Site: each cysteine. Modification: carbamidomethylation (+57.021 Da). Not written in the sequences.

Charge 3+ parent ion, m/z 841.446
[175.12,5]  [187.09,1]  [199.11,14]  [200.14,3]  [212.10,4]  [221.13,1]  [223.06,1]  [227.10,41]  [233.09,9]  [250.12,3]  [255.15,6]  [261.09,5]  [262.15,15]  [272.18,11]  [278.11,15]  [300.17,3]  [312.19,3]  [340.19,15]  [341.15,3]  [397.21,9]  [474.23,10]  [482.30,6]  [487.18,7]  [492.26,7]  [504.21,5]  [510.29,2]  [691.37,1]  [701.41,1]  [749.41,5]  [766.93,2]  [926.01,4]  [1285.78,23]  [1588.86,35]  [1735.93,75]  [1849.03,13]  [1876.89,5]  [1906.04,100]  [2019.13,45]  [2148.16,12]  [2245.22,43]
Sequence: YNPEIGIFGMDVNIVLVRPGYR (0.90)
Modified residues: none | Elemental formula: C116H180N30O31S | Monoisotopic mass: 2521.3152 Da | Share of listed intensity explained: 84% | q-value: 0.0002 | From protein: Large ribosomal subunit protein uL5 (rpl5p, A0A060HM94) | Residues: 113-134 | Organism: Nitrososphaera viennensis | Precursor neutral mass: 2521.316 Da
Peak annotations: {"175.12": "y1", "492.26": "y4", "1285.78": "y11", "1588.86": "y14", "1735.93": "y15", "1849.03": "y16", "1906.04": "y17", "2019.13": "y18", "2148.16": "y19", "2245.22": "y20", "278.11": "b2", "504.21": "b4", "261.09": "b2-NH3", "487.18": "b4-NH3", "250.12": "a2", "199.11": "int(PE-CO)", "212.10": "int(NP)", "227.10": "int(PE)", "340.19": "int(PEI)", "341.15": "int(NPE)", "397.21": "int(PEIG)", "510.29": "int(PEIGI)"}

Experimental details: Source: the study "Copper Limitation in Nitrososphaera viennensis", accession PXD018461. Species of origin: Nitrososphaera viennensis EN76. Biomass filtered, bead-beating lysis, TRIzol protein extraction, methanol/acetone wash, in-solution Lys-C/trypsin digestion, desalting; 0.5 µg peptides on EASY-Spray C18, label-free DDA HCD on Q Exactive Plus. Recorded for this sample: strain: EN76; material: cells; treatment: copper limitation (TETA chelator); time: 13 days; extract: TRIzol protein extract. The proteins were cleaved with trypsin. Which instrument? Q Exactive Plus. The peak lists were processed by MaxQuant, which moves fragments of known charge to their 1+ m/z.